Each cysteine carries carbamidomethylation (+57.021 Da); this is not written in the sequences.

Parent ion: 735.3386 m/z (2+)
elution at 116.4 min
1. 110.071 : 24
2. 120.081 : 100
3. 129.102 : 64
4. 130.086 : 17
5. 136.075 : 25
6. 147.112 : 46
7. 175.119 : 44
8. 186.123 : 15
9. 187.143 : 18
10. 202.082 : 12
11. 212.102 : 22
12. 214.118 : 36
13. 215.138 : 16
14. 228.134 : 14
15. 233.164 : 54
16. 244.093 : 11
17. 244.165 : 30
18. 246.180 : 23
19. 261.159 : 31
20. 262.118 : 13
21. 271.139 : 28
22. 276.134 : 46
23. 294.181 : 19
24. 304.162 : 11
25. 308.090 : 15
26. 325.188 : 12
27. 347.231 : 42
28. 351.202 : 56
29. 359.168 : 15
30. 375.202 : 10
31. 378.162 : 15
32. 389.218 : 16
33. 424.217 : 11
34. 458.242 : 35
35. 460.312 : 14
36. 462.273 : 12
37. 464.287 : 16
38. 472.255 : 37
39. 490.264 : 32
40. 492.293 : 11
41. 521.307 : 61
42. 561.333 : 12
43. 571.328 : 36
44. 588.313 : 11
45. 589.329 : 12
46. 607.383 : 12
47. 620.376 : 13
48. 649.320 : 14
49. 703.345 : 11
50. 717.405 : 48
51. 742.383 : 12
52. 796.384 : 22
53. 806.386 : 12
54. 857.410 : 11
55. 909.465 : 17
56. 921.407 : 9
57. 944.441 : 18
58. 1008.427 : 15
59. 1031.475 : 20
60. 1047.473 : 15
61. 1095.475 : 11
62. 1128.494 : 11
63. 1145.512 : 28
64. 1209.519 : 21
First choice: LFNSSDNM[Oxidation]QIER (near certain, 99%)
Mods: oxidation on M8; Molecular formula: C60H96N18O23S; Theoretical neutral mass: 1468.6616 Da; Precursor error: +0.7 ppm; Matched intensity: 26%; Bond coverage: 6 of 11; Source protein: Plectin isoform X1 (plecb, A0A8M9PDC8); Precursor neutral mass: 1468.663 Da; Order taken from the database: L1-F2, N7-I10
What each peak is:
1. 110.071 : 24 <unassigned>
2. 120.081 : 100 <immonium F>
3. 129.102 : 64 <unassigned>
4. 130.086 : 17 <unassigned>
5. 136.075 : 25 <unassigned>
6. 147.112 : 46 <unassigned>
7. 175.119 : 44 <y1>
8. 186.123 : 15 <unassigned>
9. 187.143 : 18 <unassigned>
10. 202.082 : 12 <unassigned>
11. 212.102 : 22 <unassigned>
12. 214.118 : 36 <unassigned>
13. 215.138 : 16 <unassigned>
14. 228.134 : 14 <unassigned>
15. 233.164 : 54 <a2>
16. 244.093 : 11 <unassigned>
17. 244.165 : 30 <unassigned>
18. 246.180 : 23 <unassigned>
19. 261.159 : 31 <b2>
20. 262.118 : 13 <unassigned>
21. 271.139 : 28 <unassigned>
22. 276.134 : 46 <unassigned>
23. 294.181 : 19 <unassigned>
24. 304.162 : 11 <y2>
25. 308.090 : 15 <unassigned>
26. 325.188 : 12 <unassigned>
27. 347.231 : 42 <unassigned>
28. 351.202 : 56 <unassigned>
29. 359.168 : 15 <unassigned>
30. 375.202 : 10 <b3>
31. 378.162 : 15 <unassigned>
32. 389.218 : 16 <unassigned>
33. 424.217 : 11 <unassigned>
34. 458.242 : 35 <unassigned>
35. 460.312 : 14 <unassigned>
36. 462.273 : 12 <unassigned>
37. 464.287 : 16 <unassigned>
38. 472.255 : 37 <unassigned>
39. 490.264 : 32 <unassigned>
40. 492.293 : 11 <unassigned>
41. 521.307 : 61 <unassigned>
42. 561.333 : 12 <unassigned>
43. 571.328 : 36 <unassigned>
44. 588.313 : 11 <unassigned>
45. 589.329 : 12 <unassigned>
46. 607.383 : 12 <unassigned>
47. 620.376 : 13 <unassigned>
48. 649.320 : 14 <unassigned>
49. 703.345 : 11 <unassigned>
50. 717.405 : 48 <unassigned>
51. 742.383 : 12 <y6-64>
52. 796.384 : 22 <unassigned>
53. 806.386 : 12 <y6>
54. 857.410 : 11 <y7-64>
55. 909.465 : 17 <unassigned>
56. 921.407 : 9 <y7>
57. 944.441 : 18 <y8-64>
58. 1008.427 : 15 <unassigned>
59. 1031.475 : 20 <y9-64>
60. 1047.473 : 15 <unassigned>
61. 1095.475 : 11 <y9>
62. 1128.494 : 11 <unassigned>
63. 1145.512 : 28 <y10-64>
64. 1209.519 : 21 <y10>

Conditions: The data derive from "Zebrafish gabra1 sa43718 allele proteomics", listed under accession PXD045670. Material from Danio rerio was analysed. Experimental condition: material: whole brain homogenate. The proteins underwent trypsin digestion. Spectrometer: Q Exactive.